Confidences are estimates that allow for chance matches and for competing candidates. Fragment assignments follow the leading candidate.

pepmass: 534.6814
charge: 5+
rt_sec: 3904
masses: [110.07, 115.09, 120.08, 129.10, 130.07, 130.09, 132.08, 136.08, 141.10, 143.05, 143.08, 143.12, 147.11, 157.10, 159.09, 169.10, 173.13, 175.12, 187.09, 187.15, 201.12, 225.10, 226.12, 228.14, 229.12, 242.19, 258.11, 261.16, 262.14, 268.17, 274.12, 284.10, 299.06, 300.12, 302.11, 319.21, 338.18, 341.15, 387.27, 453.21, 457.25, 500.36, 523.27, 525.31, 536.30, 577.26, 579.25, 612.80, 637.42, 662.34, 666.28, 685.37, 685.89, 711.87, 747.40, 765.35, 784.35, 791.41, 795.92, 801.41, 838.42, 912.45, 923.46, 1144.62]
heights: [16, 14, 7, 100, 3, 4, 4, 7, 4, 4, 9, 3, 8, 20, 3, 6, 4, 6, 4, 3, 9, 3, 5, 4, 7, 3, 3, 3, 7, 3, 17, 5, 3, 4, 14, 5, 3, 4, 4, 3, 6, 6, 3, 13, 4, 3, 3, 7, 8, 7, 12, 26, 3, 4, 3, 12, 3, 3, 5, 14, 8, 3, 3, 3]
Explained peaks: 110.07 (Imm-H); 115.09 (AA-CO internal); 129.10 (a2+); 130.09 (y1-NH3+); 141.10 (PA-CO internal); 143.08 (AA internal); 147.11 (y1+); 157.10 (b2+); 169.10 (PA internal); 173.13 (LS-CO internal); 187.09 (y3-H2O++); 201.12 (LS internal); 225.10 (SH internal); 226.12 (QP internal); 228.14 (b3+); 229.12 (DL internal); 258.11 (AAD internal); 262.14 (y2+); 268.17 (PAV internal); 338.18 (LSH internal); 453.21 (DLSH internal); 612.80 (y11++); 662.34 (y12++); 711.87 (y13++); 747.40 (y14++); 795.92 (y15++); 801.41 (y7+); 912.45 (y8-NH3+)
Best candidate: GVAADLSHINTPAVVTGHQPANKEDK (confidence 90%)
Mods: none
Calculated mass: 2668.3569 Da
Mass error: +5.1 ppm
Share of listed intensity explained: 56%

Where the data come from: The analysed material came from Candida albicans. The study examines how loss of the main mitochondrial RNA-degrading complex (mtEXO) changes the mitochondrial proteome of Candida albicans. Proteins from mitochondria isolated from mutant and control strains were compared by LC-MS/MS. Recorded for this sample: material: isolated mitochondria; extract: FASP trypsin digest. The protease here was trypsin. Peptides were fragmented with HCD and the spectra were recorded on LTQ Orbitrap Elite.